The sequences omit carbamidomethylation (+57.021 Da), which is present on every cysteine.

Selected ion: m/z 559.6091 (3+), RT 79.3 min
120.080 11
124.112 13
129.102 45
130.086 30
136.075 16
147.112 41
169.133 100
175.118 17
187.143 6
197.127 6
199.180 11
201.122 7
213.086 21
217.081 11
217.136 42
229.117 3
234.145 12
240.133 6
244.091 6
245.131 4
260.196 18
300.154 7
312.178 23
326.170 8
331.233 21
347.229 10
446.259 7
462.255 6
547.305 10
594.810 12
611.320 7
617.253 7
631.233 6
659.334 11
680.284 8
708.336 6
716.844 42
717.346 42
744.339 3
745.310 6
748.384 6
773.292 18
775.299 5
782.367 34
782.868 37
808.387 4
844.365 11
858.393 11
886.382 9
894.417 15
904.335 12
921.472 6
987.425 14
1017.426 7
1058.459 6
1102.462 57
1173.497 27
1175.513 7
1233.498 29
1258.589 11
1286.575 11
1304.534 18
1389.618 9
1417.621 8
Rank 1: LMDENREEITDALK
Estimated probability: 99%
Modified residues: none
Precursor error: -1.9 ppm
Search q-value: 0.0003
Measured neutral mass: 1675.805 Da
Residues the ladder does not order: N5-E8
Peak identities:
y1 +K	147.112
y2 +L	260.196
y3 +A	331.233
y4 +D	446.259
y5 +T	547.305
y10²⁺	594.810
y11²⁺ +E	659.334
y12²⁺ +D	716.844
y13²⁺ +M	782.367
b2 +LM	245.131
b8	1017.426
b12	1417.621
y1-H2O	129.102
y1-NH3	130.086
y12-NH3²⁺	708.336
a2	217.136
a12	1389.618
int. DAL	300.154
y12²⁺ M+1	717.346
y13²⁺ M+1	782.868

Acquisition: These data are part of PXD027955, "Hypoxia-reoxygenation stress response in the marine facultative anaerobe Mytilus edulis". Sample origin: Mytilus edulis. Sample conditions: material: digestive gland mitochondria; extract: phosphoprotein enrichment; treatment: hypoxia-reoxygenation (10 min anoxia, 15 min reoxygenation). Protease: trypsin. The instrument was Q Exactive.